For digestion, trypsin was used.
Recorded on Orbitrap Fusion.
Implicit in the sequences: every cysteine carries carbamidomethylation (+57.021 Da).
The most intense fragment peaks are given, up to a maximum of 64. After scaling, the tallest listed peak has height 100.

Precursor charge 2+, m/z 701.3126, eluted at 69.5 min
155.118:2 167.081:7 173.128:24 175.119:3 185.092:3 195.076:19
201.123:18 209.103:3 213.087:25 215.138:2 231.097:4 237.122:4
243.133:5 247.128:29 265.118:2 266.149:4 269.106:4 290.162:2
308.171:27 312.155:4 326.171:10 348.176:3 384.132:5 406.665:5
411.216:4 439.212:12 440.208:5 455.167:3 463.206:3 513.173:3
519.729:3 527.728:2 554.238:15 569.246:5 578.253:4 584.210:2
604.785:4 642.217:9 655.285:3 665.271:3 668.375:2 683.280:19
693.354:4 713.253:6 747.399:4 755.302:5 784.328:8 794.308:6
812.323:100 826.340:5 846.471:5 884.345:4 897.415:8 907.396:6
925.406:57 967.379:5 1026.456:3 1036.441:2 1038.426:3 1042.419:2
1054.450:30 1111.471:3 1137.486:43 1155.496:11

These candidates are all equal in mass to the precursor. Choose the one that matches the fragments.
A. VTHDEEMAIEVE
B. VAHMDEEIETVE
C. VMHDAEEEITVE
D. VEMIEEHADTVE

B: VAHMDEEIETVE. b and y ion matches: 5 for A, 14 for B, 10 for C and 7 for D.

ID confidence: 0.99
Annotation:
812.323: b(7)
925.406: b(8)
1137.486: b(10)-H2O
1054.450: b(9)
247.128: y(2)
308.171: b(3)
213.087: internal ET-H2O
173.128: internal TV-CO
683.280: b(6)
201.123: internal TV
554.238: b(5)
439.212: b(4)
1155.496: b(10)
784.328: a(7)
897.415: a(8)
907.396: b(8)-H2O
794.308: b(7)-H2O
243.133: internal EI
569.246: b(10)-H2O^2
406.665: b(7)^2
384.132: internal HMD
231.097: internal ET
578.253: b(10)^2
269.106: internal HM
411.216: a(4)
665.271: b(6)-H2O
463.206: b(8)^2
655.285: a(6)
455.167: internal AHMD
348.176: y(3)
209.103: internal AH
1026.456: a(9)
513.173: internal HMDE
290.162: b(3)-H2O
215.138: internal EI-CO
1036.441: b(9)-H2O
527.728: b(9)^2